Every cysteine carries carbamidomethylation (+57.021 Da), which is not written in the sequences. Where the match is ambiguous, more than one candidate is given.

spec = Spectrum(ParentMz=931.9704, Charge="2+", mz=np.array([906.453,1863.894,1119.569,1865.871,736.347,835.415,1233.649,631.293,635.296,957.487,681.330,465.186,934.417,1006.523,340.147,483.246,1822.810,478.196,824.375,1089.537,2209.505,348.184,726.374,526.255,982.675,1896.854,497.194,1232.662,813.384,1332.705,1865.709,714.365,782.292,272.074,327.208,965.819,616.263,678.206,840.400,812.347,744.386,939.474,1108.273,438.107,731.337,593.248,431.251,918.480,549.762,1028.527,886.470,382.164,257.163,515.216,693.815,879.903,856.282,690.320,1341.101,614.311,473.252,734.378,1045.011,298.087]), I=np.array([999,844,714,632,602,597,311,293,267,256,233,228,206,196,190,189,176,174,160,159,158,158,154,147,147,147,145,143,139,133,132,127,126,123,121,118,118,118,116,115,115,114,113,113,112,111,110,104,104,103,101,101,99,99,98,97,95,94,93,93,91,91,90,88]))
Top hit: EIDSSVLNVAVTGETGSGK
Match probability: 90%
Not ruled out: none
Mods: none
Molecular formula: C77H131N21O32
Mass error: -0.4 ppm
Explained intensity: 38%
Cleavages seen: 7 of 18
Protein match: Interferon-inducible GTPase 1 (Iigp1, Q9QZ85)
Organism: Mus musculus
Peak identities: {"340.147": "b3-H2O", "348.184": "y4", "631.293": "b6", "635.296": "y7", "726.374": "b7-H2O", "736.347": "y8", "744.386": "b7", "835.415": "y9", "840.400": "b8-H2O", "906.453": "y10", "939.474": "b9-H2O", "957.487": "b9", "1028.527": "b10", "1119.569": "y12", "1232.662": "y13"}

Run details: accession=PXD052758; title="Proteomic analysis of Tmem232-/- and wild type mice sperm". Sample: Mus musculus. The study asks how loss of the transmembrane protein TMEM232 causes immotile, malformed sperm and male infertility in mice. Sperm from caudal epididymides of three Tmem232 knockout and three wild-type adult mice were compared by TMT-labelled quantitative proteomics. Recorded for this sample: material: sperm from caudal epididymis; time: 8 weeks old; multiplexed genotypes: Tmem232 knockout and wild type. The peptides come from proteins digested with trypsin. The mass spectrometer used for acquisition was timsTOF Pro. The software merged each recognised isotope cluster into one peak at charge 1.